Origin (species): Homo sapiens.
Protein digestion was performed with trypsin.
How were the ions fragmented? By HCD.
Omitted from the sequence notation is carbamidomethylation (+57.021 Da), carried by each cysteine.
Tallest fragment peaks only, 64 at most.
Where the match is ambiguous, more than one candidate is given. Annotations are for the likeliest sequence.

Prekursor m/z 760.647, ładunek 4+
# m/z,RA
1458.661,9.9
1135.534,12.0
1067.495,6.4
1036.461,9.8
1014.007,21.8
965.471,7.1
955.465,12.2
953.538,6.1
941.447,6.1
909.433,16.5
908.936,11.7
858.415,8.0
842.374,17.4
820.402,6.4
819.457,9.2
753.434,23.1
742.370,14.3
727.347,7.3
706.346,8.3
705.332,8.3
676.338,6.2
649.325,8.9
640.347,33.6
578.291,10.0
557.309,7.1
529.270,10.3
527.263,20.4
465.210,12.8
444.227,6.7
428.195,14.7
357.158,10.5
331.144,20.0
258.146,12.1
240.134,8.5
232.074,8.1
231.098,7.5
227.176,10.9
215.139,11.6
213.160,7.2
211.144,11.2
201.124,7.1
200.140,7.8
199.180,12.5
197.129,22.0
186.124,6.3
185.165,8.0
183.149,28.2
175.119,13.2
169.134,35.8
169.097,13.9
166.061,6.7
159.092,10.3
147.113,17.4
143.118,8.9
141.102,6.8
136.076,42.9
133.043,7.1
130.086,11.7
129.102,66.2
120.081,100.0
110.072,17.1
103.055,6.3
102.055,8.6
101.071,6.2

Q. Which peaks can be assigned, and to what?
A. 147.113 -> y1+ +K, 1067.495 -> y8+, 1458.661 -> y11+ +YEV, 858.415 -> y13++ +EK, 908.936 -> y14++ +T, 965.471 -> y15++ +I, 1014.007 -> y16++ +P, 676.338 -> y16+++, 197.129 -> b2+ +PV, 357.158 -> b3+ +C, 428.195 -> b4+ +A, 527.263 -> b5+ +V, 640.347 -> b6+ +L, 753.434 -> b7+ +L, 129.102 -> y1-H2O+, 130.086 -> y1-NH3+, 258.146 -> y2-H2O+, 169.134 -> a2+, 183.149 -> int(PI-CO), 185.165 -> int(VL-CO), 199.180 -> int(LL-CO), 211.144 -> int(PI), 213.160 -> int(VL), 215.139 -> int(IT), 227.176 -> int(LL), 231.098 -> int(TE), 232.074 -> int(CA), 331.144 -> int(VCA), 444.227 -> int(CAVL), 102.055 -> imm. E, 120.081 -> imm. F, 133.043 -> imm. C(cam), 136.076 -> imm. Y, 909.433 -> y14++ 13C

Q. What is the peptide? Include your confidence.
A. PVCAVLLLFPITEKYEVFRTEEEEK
Estimated confidence: very strong

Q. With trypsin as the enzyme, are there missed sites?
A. After K14 and R19; 2 in total.

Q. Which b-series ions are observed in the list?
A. b2, b3, b4, b5, b6 and b7.

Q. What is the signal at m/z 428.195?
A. The signal at m/z 428.195 corresponds to b4+, namely the first 4 residues (PVCA), charge 1+.